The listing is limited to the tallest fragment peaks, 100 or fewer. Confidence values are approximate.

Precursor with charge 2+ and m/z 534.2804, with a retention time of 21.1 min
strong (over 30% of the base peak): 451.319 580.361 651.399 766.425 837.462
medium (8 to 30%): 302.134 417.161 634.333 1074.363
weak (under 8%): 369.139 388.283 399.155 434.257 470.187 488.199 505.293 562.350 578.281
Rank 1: TEADAEK(tmtpro)
Estimated confidence: very high
PTMs: a TMTpro tag on K7
Theoretical neutral mass: 1066.5467 Da
Share of listed intensity explained: 86%
Bond coverage: 5 of 6
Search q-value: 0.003
Protein: Nucleolin (NCL, P19338)
Precursor neutral mass: 1066.546 Da
Ion assignments: b3 at 302.13, b4 at 417.16, y1 at 451.32, b5-H2O at 470.19, b5 at 488.20, y2-H2O at 562.35, y2 at 580.36, y3 at 651.40, y4 at 766.43, y5 at 837.46

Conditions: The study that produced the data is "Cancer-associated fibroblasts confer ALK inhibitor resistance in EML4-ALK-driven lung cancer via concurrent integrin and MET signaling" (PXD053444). The sample was obtained from Homo sapiens. Sample details: run type: fraction series; extract: whole proteome (no phospho-enrichment); tmt channels: vehicle (DMSO) or ALK inhibitor (AL1), monoculture or coculture with fibroblasts, 4 replicates each; fraction: 18. The peptides come from proteins digested with trypsin. The mass spectrometer was Q Exactive.